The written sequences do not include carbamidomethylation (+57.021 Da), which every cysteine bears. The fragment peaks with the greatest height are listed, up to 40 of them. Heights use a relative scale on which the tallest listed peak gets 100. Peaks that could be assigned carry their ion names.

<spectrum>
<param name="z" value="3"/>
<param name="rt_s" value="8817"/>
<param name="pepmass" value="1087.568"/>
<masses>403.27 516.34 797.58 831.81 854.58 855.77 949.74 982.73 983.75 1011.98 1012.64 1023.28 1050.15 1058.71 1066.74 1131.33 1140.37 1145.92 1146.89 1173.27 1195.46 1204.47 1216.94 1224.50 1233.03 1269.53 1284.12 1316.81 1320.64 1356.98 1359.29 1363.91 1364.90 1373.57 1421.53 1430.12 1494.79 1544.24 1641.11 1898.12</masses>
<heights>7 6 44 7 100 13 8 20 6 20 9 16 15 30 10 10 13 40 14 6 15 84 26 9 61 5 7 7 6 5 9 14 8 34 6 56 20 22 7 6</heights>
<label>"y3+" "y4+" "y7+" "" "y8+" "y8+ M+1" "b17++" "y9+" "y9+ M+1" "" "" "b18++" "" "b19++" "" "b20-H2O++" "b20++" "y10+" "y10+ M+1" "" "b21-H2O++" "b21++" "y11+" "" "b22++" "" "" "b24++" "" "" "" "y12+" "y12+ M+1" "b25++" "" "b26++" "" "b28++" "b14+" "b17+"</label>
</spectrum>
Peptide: GFLIDKPEQLEEQLDAAFAYQGPALIEVR
Certainty: 90%
Molecular formula: C149H230N36O46
Cleavages seen: 11 of 28
Source protein: Acetolactate synthase (ilvB, A0A0H3K9N7)
Measured neutral mass: 3259.682 Da
Stretches of unproven order: G1-L14, D15-A17, P23-A24, E27-V28

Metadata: Sampled organism(s): Staphylococcus aureus subsp. aureus str. Newman. Sample conditions: strain: Newman; material: cells; medium: chemically defined medium without methionine; treatment: methionine addition after methionine deprivation; dose: 10 mM methionine; time: 60 min after methionine addition; method: Orbitrap Elite, label-free. Peptides were produced with trypsin as the protease. The technique used to fragment the peptides was CID. MS2 resolution: low (0.5 m/z tolerance).